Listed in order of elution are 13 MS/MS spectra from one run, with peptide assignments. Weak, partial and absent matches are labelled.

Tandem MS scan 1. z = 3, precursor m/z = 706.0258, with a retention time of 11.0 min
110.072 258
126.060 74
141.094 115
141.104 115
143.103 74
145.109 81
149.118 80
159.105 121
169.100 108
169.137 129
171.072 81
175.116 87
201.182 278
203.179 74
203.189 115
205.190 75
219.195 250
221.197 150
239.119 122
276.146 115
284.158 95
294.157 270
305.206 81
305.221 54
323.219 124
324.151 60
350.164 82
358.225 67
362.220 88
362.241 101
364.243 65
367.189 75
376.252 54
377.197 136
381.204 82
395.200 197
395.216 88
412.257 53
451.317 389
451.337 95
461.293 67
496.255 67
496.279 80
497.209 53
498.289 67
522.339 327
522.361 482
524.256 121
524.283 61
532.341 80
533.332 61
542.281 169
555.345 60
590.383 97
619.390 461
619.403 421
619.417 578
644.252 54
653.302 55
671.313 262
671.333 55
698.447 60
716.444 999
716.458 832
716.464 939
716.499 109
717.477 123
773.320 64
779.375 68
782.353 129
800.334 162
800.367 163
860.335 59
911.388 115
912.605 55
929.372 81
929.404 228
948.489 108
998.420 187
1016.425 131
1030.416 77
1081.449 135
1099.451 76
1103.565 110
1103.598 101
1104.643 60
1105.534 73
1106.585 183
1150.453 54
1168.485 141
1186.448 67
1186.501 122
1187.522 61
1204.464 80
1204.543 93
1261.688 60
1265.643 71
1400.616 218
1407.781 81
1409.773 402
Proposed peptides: {"GVHTFEEESTSPVPPAK(itraq8)": "99%"}
What each peak is: 716.458 is y4+, 522.361 is y2+, 619.403 is y3+, 451.317 is y1+, 294.157 is b3+, 671.313 is b6+, 110.072 is imm(H), 929.404 is b8+, 1400.616 is b13+, 395.200 is b4+, 998.420 is b9-H2O+, 542.281 is b5+, 800.367 is b7+, 377.197 is b4-H2O+, 1016.425 is b9+, 782.353 is b7-H2O+, 1186.501 is b11-H2O+, 524.256 is b5-H2O+, 911.388 is b8-H2O+, 276.146 is b3-H2O+, 284.158 is internal-SPV, 1099.451 is b10-H2O+, 698.447 is y4-H2O+, 653.302 is b6-H2O+

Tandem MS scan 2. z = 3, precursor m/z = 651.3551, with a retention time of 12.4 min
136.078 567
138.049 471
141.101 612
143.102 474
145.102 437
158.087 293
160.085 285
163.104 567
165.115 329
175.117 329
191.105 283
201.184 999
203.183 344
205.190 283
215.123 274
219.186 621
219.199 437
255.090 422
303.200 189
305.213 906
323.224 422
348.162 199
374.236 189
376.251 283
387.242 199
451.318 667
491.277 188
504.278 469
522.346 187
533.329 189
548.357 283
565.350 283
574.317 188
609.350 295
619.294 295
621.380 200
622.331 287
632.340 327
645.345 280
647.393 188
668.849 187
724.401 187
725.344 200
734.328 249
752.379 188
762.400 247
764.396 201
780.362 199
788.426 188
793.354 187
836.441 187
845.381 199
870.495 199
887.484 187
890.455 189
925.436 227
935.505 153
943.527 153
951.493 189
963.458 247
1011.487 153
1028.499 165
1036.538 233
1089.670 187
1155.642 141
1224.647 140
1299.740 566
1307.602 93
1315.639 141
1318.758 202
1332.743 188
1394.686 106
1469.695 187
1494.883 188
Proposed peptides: no confident match

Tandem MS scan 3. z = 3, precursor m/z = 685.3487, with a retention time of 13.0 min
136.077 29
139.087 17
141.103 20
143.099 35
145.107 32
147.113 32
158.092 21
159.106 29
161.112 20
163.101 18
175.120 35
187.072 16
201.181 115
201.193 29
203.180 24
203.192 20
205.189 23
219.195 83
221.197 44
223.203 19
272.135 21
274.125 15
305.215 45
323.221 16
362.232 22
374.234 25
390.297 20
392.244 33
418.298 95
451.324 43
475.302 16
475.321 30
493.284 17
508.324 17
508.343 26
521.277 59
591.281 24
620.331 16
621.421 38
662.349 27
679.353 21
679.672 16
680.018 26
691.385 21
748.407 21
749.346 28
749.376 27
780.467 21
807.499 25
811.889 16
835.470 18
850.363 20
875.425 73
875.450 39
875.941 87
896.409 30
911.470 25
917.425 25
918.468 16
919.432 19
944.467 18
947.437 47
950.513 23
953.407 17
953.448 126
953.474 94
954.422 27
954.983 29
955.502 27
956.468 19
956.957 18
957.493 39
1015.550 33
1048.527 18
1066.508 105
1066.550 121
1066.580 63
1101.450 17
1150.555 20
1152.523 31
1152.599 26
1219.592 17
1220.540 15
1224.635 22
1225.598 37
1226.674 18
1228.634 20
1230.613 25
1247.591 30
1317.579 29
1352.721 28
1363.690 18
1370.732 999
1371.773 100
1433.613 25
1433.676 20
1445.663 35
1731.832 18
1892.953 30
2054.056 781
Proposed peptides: {"(itraq8)-SEVAGYQGEGELGK(itraq8) + a sodium ion in place of a proton (+21.982 Da) (site open)": "40%"}
What each peak is: 2054.056 is precursor+, 521.277 is b2+, 305.215 is whole tag, 451.324 is y1+, 621.421 is y3+, 392.244 is b1+, 1015.550 is y7+, 1247.591 is b9+, 136.077 is imm(Y), 508.343 is y2+, 911.470 is b6+, 807.499 is y5+, 691.385 is b4+, 748.407 is b5+, 679.353 is precursor-H2O+++, 1363.690 is y10+, 493.284 is a2+, 1219.592 is a9+, 679.672 is precursor-NH3+++

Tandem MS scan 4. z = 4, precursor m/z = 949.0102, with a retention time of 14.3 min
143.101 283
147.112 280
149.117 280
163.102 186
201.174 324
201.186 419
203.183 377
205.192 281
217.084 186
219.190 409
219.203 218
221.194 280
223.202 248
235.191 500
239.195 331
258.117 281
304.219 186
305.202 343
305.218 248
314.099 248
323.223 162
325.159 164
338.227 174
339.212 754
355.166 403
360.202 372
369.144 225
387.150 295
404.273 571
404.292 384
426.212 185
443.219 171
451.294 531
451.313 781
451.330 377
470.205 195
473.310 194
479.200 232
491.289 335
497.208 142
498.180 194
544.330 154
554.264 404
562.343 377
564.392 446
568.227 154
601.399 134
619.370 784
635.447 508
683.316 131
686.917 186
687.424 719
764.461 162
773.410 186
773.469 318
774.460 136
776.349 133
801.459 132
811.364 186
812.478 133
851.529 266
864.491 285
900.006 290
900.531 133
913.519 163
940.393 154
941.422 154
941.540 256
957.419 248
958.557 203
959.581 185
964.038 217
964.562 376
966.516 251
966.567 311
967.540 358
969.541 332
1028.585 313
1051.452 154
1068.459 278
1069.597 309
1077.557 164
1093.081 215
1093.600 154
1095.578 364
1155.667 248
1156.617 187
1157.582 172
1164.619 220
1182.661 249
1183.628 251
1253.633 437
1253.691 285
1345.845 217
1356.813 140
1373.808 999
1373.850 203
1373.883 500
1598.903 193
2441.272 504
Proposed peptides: {"(itraq8)-VSAGPGPAK(itraq8)PEQAQQEEQVASEN(deam)SEALK(itraq8)": "90%"}
What each peak is: 619.370 is b4+, 451.313 is y1+, 687.424 is b9++, 404.273 is b1+, 635.447 is y3+, 2441.272 is b18+, 564.392 is y2+, 1253.633 is y9+, 562.343 is b3+, 1095.578 is y7+, 387.150 is internal-QEE, 900.006 is b13++, 864.491 is b12++, 851.529 is y5+, 941.540 is b8+, 966.516 is y6+, 1164.619 is y8-H2O+, 964.038 is b14++, 1373.850 is b9+, 473.310 is b2-H2O+, 1077.557 is y7-H2O+, 544.330 is b3-H2O+, 1356.813 is b9-NH3+

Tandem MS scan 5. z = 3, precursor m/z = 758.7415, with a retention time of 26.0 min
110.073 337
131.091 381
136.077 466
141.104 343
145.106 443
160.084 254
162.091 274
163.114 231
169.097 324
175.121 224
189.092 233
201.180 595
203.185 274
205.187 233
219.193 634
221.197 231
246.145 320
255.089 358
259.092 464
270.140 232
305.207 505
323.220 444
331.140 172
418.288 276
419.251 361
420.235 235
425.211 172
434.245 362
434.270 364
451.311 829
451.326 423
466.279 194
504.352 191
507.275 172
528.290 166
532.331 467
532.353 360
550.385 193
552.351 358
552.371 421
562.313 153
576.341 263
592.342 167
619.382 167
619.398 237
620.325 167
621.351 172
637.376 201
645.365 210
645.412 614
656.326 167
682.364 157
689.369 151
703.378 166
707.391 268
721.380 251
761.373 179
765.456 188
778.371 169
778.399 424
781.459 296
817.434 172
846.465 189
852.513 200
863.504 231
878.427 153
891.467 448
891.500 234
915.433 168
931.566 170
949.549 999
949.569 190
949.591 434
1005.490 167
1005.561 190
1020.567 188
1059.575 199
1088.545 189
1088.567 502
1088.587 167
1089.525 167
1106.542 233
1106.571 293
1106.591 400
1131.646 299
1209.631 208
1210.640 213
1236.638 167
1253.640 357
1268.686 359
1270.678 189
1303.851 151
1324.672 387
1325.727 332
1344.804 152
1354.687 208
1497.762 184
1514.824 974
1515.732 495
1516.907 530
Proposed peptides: {"(itraq8)-EWTGINTFAPATQTK(itraq8) isolated at M+1": "99%"}
What each peak is: 451.311 is y1+, 1088.567 is b7-H2O+, 778.399 is b4+, 552.371 is y2+, 1324.672 is b9+, 434.245 is b1+, 1268.686 is y9+, 1253.640 is b8+, 781.459 is y4+, 1106.571 is b7+, 721.380 is b3+, 891.500 is b5+, 852.513 is y5+, 466.279 is y6-H2O++, 949.569 is y6+, 931.566 is y6-H2O+, 592.342 is a2+, 620.325 is b2+, 1089.525 is b7-NH3+, 1236.638 is b8-NH3+, 703.378 is b3-H2O+

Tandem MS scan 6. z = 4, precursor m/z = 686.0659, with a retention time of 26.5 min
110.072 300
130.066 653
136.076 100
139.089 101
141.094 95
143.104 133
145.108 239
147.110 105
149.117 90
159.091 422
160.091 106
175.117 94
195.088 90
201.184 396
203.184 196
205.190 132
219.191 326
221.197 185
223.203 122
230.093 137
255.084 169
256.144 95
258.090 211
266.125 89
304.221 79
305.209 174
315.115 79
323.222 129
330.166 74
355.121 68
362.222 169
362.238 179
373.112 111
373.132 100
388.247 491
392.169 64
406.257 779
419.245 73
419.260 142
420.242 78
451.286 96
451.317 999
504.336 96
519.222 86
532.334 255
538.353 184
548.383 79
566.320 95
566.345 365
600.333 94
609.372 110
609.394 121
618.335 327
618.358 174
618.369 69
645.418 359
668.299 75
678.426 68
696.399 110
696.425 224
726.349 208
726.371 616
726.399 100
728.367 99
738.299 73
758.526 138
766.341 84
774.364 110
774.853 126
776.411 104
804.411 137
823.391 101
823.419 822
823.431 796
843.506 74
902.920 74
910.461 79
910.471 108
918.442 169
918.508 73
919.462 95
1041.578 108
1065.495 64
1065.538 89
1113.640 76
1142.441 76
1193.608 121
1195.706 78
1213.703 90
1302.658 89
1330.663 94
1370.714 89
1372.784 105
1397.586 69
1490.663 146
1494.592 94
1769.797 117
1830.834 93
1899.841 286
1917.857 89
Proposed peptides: {"(itraq8)-TPDWNFAGHC(cam)GPWSPC(cam)DK(itraq8) isolated at M+1": "40%", "(itraq8)-TPDWN(deam)FAGHC(cam)GPWSPC(cam)DK(itraq8)": "40%"}
What each peak is for the first candidate: 451.317 is y1+, 823.431 is y4+, 406.257 is b1+, 726.371 is y3+, 159.091 is imm(W), 566.345 is y2+, 618.335 is b3+, 110.072 is imm(H), 1899.841 is b14-H2O+, 1490.663 is b10+, 804.411 is b4+, 1193.608 is b8+, 774.364 is b11++, 600.333 is b3-H2O+, 1330.663 is b9+, 1830.834 is b13+, 266.125 is internal-AGH, 1302.658 is a9+, 1065.538 is b6+, 1917.857 is b14+, 315.115 is internal-C(cam)GP, 910.461 is y5+, 902.920 is y13-H2O++, 355.121 is internal-GHC(cam)

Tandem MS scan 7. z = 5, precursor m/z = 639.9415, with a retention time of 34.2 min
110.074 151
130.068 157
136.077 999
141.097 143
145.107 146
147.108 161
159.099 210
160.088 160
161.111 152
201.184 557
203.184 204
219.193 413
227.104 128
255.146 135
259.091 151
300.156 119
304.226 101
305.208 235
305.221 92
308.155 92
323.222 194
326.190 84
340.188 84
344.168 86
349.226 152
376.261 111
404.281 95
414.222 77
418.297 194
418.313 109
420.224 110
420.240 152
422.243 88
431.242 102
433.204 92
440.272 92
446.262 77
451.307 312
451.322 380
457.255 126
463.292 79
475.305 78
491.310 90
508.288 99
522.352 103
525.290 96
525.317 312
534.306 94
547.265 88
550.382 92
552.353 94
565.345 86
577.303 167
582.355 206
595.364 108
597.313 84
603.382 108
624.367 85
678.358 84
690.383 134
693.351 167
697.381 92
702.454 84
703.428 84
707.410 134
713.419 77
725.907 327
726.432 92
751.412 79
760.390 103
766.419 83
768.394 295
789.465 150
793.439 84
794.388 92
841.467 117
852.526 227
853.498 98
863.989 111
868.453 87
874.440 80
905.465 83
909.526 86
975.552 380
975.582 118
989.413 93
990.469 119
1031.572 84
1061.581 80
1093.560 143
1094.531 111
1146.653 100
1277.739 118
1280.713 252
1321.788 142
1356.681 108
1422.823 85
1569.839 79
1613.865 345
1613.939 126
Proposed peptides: {"(itraq8)-DK(itraq8)PTLTGEYLIYVSTHENPGVPR isolated at M+1": "40%"}
What each peak is: 136.077 is imm(Y), 1613.865 is b9+, 725.907 is b8++, 525.317 is y5+, 768.394 is y7+, 852.526 is b2+, 582.355 is b5++, 420.240 is b1+, 110.074 is imm(H), 1093.560 is y10+, 1321.788 is b7+, 255.146 is y2-NH3+, 863.989 is b10++, 508.288 is y5-NH3+, 547.265 is y10++, 624.367 is b6-NH3++, 905.465 is y8+, 475.305 is b3++

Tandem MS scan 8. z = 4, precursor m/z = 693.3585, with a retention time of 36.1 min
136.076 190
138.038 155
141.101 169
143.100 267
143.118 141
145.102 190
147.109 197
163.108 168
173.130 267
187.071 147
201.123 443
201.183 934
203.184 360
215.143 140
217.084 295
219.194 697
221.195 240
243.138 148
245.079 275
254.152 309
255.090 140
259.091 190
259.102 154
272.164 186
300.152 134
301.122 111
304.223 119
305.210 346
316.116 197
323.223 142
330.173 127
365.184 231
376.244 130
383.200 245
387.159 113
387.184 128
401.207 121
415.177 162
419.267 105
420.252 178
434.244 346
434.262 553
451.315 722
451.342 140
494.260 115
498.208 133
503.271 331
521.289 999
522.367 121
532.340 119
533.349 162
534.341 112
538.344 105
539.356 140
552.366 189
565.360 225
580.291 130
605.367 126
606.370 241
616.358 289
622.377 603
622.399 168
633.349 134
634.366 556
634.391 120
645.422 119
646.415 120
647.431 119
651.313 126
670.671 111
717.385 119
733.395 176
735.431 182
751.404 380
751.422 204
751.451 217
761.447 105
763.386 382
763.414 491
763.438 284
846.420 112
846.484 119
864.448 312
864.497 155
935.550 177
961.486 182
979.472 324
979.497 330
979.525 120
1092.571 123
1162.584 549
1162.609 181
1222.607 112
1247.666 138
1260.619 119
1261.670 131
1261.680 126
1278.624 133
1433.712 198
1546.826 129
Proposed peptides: {"(itraq8)-ESLETN(deam)LEGLTVDEALEGNK(itraq8)": "50%", "(itraq8)-ESLETN(deam)LEGLTVDEAIEGNK(itraq8)": "50%"}
What each peak is for the first candidate: 521.289 is b2+, 451.315 is y1+, 622.377 is y3+, 634.366 is b3+, 434.262 is b1+, 1162.584 is y8-NH3+, 763.414 is b4+, 305.210 is whole tag, 503.271 is b2-H2O+, 979.497 is b6+, 864.448 is b5+, 616.358 is b3-H2O+, 606.370 is a3+, 565.360 is y2+, 751.422 is y4+, 961.486 is b6-H2O+, 935.550 is y6+, 864.497 is y5+, 300.152 is internal-LEG, 1278.624 is b9+, 1261.670 is y9-NH3+, 605.367 is y3-NH3+, 1092.571 is b7+, 846.484 is y5-H2O+, 1260.619 is b9-H2O+

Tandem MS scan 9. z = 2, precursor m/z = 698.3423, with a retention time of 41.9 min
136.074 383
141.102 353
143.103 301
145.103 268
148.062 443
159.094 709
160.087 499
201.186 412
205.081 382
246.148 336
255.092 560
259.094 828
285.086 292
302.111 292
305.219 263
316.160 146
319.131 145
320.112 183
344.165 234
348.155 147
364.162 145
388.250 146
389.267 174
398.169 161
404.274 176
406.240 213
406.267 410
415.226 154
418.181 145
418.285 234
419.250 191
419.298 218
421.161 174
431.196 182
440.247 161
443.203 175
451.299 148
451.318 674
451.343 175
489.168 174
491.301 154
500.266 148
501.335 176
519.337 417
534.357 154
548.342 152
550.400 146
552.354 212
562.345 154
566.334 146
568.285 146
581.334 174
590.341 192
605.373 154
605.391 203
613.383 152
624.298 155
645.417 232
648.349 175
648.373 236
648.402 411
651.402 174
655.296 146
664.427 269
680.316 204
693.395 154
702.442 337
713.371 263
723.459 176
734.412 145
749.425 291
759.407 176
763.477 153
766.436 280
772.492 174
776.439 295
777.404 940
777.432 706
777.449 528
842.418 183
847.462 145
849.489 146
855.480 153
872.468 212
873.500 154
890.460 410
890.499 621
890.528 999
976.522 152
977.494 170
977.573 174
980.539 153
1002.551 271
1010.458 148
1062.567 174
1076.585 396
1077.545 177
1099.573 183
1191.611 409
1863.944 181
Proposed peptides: {"(itraq8)-TIEELWDGE": "99%"}
What each peak is: 890.528 is b5+, 159.094 is imm(W), 777.432 is b4+, 148.062 is y1+, 519.337 is b2+, 406.267 is b1+, 1191.611 is b7+, 1076.585 is b6+, 205.081 is y2+, 320.112 is y3+, 501.335 is b2-H2O+, 759.407 is b4-H2O+

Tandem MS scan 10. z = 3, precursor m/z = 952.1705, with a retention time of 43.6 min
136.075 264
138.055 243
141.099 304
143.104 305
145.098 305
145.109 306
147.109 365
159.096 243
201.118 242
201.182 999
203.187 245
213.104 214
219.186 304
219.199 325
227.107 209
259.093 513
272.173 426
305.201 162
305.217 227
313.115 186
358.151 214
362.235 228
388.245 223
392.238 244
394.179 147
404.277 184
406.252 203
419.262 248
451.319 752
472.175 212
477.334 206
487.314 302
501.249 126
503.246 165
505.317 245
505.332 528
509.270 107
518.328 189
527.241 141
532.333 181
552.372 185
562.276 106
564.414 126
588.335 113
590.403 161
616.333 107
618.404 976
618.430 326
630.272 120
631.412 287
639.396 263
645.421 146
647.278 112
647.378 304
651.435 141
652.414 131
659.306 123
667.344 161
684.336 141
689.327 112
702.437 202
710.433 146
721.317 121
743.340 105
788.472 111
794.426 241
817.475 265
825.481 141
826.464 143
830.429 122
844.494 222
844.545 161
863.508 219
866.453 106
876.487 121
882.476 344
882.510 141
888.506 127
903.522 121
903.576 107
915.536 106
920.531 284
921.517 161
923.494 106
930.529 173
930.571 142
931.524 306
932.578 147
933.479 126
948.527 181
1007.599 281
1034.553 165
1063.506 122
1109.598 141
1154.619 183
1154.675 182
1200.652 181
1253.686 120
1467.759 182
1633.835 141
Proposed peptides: {"(itraq8)-SLLPEYFPGSSFDNLGDASTK(itraq8) isolated at M+1": "95%"}
What each peak is: 618.404 is b3+, 451.319 is y1+, 505.332 is b2+, 882.476 is y6+, 487.314 is b2-H2O+, 136.075 is imm(Y), 639.396 is y3+, 392.238 is b1+, 844.494 is b5+, 477.334 is a2+, 552.372 is y2+, 1154.619 is b7+, 503.246 is internal-LPEY, 590.403 is a3+, 710.433 is y4+, 1109.598 is y8+

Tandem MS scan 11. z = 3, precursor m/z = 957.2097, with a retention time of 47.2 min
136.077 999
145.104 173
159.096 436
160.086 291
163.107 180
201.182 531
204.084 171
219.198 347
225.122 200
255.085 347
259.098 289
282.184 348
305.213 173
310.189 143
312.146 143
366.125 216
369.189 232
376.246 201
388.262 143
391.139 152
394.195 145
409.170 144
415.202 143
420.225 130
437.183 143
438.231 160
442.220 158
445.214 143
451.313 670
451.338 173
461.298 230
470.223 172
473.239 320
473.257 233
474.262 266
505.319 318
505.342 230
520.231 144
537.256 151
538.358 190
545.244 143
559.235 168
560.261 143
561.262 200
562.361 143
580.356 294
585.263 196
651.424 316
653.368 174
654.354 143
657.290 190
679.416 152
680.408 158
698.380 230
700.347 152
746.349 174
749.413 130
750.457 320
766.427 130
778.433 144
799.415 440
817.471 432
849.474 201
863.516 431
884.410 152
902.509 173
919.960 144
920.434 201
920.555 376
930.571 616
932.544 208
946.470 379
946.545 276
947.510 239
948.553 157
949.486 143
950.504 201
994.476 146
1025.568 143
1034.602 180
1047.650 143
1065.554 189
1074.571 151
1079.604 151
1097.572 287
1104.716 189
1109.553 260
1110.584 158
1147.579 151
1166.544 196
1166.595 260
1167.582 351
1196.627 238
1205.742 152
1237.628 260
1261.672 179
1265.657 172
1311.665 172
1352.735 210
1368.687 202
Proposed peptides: {"(itraq8)-ASVTDATFVNGPSLTGLALAVEK(itraq8)": "85%"}
What each peak is: 451.313 is y1+, 750.457 is y4+, 580.356 is y2+, 1097.572 is b8+, 1196.627 is b9+, 376.246 is b1+, 849.474 is b6+, 950.504 is b7+, 305.213 is whole tag, 1205.742 is y9+, 679.416 is y3+, 778.433 is b5+, 562.361 is b3+, 1047.650 is y7+

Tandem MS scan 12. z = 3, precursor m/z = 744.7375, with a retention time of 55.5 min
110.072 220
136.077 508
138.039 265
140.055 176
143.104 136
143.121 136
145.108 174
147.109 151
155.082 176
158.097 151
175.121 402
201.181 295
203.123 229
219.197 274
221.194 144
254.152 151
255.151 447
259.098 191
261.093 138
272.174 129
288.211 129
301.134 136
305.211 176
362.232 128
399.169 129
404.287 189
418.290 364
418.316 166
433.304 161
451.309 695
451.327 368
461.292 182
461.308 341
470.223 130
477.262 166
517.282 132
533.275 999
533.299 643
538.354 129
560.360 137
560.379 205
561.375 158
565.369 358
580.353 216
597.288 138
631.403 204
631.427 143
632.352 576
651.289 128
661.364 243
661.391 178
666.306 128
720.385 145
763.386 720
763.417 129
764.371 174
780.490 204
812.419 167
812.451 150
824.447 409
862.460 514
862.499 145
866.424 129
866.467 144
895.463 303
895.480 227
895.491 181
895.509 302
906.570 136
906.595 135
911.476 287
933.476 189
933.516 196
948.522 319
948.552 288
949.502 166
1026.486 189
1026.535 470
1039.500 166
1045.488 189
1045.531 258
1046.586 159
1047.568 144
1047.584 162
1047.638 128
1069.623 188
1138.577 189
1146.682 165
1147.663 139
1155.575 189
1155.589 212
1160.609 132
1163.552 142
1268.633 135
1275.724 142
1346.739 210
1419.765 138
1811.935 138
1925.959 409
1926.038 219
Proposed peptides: {"(itraq8)-LFILDYHDVFMPYVR": "50%"}
What each peak is: 136.077 is imm(Y), 1026.535 is y8+, 175.121 is y1+, 418.290 is b1+, 565.369 is b2+, 911.476 is y7+, 661.364 is b8++, 110.072 is imm(H), 1069.623 is b6+, 812.419 is y6+, 1163.552 is y9+, 906.570 is b5+, 517.282 is y4-NH3+

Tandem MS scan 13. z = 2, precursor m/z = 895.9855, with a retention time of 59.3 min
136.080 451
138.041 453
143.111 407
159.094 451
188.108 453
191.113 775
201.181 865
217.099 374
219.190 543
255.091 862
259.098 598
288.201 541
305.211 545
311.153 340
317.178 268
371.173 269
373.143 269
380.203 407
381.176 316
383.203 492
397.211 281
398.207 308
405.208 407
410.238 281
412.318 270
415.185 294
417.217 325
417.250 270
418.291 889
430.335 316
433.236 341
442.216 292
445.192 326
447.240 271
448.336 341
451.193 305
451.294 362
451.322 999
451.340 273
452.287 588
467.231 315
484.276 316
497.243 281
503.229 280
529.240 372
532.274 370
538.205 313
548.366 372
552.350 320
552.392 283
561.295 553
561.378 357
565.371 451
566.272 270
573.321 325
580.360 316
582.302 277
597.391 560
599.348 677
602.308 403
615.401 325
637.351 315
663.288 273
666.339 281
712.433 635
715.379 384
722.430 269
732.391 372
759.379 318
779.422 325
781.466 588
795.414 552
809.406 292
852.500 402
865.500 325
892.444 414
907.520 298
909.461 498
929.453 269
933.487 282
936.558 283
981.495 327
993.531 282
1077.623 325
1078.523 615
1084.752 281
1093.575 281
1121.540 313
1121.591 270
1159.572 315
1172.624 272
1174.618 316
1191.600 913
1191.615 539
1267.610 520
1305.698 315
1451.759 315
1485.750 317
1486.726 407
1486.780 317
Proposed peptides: {"(itraq8)-FFIWFNVDEIR isolated at M+1": "75%"}
What each peak is: 599.348 is b2+, 712.433 is b3+, 1078.523 is y8+, 452.287 is b1+, 305.211 is whole tag, 288.201 is y2+, 1191.615 is y9+, 159.094 is imm(W), 892.444 is y7+, 532.274 is y4+, 1485.750 is b9-NH3+, 417.250 is y3+

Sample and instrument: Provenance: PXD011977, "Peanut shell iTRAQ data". The sample derives from Arachis hypogaea. Sample details: run type: fraction series; material: shell; extract: high-pH reversed-phase peptide fraction; itraq channels: mixed treatment conditions. Digestion protease: trypsin. Instrument | TripleTOF 5600.